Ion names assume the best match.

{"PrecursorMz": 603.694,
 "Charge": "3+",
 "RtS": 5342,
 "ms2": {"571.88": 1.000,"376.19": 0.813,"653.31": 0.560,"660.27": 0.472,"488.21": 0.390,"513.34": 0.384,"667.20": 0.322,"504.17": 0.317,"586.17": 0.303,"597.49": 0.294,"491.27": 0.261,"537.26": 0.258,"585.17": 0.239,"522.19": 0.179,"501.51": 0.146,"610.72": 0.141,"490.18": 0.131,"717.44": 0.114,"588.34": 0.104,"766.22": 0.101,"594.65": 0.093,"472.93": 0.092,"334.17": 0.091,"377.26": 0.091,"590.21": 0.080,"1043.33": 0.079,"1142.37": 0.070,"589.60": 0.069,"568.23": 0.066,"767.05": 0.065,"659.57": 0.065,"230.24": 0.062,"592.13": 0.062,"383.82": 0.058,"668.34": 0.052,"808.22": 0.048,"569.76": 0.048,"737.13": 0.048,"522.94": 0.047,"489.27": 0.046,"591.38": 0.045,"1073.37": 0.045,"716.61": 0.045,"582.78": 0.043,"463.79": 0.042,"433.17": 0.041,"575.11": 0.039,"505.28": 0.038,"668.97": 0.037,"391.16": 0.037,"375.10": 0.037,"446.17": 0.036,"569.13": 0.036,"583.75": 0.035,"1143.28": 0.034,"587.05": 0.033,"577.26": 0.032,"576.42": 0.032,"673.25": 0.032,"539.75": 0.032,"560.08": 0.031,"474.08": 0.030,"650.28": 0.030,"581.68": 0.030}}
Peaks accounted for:
| m/z | ion |
|---|---|
| 376.19 | y1 +K(+229.16) |
| 504.17 | y2 +Q |
| 667.20 | y3 +Y |
| 334.17 | y3²⁺ |
| 766.22 | y4 +V |
| 433.17 | y5²⁺ +V |
| 472.93 | b6²⁺ |
| 1043.33 | b7 +V |
| 522.19 | b7²⁺ |
| 571.88 | b8²⁺ +V |
| 653.31 | b9²⁺ +Y |
| 717.44 | b10²⁺ +Q |
| 650.28 | y3-NH3 |
| 513.34 | b7-H2O²⁺ |
| 597.49 | precursor-H2O³⁺ |
| 377.26 | y1+i |
| 505.28 | y2+i |
| 668.34 | y3+i |
Top candidate: (+229.16)-NILSWTVVYQK(+229.16) - high
Mods: a TMT 6/10/11-plex tag on the N-terminus and a TMT 6/10/11-plex tag on K11
Monoisotopic mass: 1808.0602 Da
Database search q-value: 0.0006
From protein: Alpha-galactosidase A (Gla, P51569)
Position in protein: 241-251

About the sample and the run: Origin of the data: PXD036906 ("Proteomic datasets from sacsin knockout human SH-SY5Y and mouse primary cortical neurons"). The specimen is from Mus musculus. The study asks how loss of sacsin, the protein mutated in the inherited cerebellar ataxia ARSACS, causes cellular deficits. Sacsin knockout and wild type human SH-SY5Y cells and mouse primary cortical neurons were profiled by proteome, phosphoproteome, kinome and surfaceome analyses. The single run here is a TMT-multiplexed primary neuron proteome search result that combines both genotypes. The protease here was trypsin. Spectra were acquired by CID fragmentation. Low-resolution MS/MS; allow 0.5 m/z on fragment masses.